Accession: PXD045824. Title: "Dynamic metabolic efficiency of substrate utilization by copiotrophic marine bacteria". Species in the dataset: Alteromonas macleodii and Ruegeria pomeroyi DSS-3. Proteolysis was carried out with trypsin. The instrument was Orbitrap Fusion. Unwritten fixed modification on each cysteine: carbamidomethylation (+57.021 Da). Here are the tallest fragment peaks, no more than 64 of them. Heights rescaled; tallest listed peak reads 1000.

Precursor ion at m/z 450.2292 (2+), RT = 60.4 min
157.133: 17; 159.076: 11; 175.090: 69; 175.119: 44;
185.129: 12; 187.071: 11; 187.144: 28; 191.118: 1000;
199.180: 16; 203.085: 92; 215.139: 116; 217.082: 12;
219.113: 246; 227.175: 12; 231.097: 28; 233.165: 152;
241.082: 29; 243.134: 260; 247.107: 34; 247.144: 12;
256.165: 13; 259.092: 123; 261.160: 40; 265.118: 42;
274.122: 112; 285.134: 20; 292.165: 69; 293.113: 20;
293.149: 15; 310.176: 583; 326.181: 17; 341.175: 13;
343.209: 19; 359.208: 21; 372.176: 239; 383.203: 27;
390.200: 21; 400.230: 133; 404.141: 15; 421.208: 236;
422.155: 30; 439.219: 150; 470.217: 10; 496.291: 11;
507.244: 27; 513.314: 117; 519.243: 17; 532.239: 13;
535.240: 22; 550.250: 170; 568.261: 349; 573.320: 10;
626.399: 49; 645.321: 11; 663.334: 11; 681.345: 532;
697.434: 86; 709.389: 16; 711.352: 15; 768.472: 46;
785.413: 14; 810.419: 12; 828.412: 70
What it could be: {"AFIEEYK": "high, 99%"}
Modified residues: none; Chemical formula: C43H62N8O13; Monoisotopic mass: 898.4436 Da; Error: +0.2 ppm; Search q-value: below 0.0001; Protein match: Branched-chain amino acid ABC transporter, periplasmic substrate-binding protein (SPO1846, Q5LSC2); Residues: 296-302; Species: Ruegeria pomeroyi; Neutral mass: 898.444 Da
Peak annotations:
  191.118 a(2)
  215.139 int IE-CO
  219.113 b(2)
  231.097 int EE-CO
  233.165 int FI-CO
  241.082 int EE-H2O
  243.134 int IE
  259.092 int EE
  261.160 int FI
  265.118 int EY-CO
  292.165 y(2)-H2O
  293.113 int EY
  293.149 y(2)-NH3
  310.176 y(2)
  341.175 y(5)^2+
  372.176 int IEE
  390.200 int FIE
  404.141 int EEY-H2O
  421.208 y(3)-H2O
  422.155 int EEY
  439.219 y(3)
  519.243 int FIEE
  535.240 int IEEY
  550.250 y(4)-H2O
  568.261 y(4)
  663.334 y(5)-H2O
  681.345 y(5)
  828.412 y(6)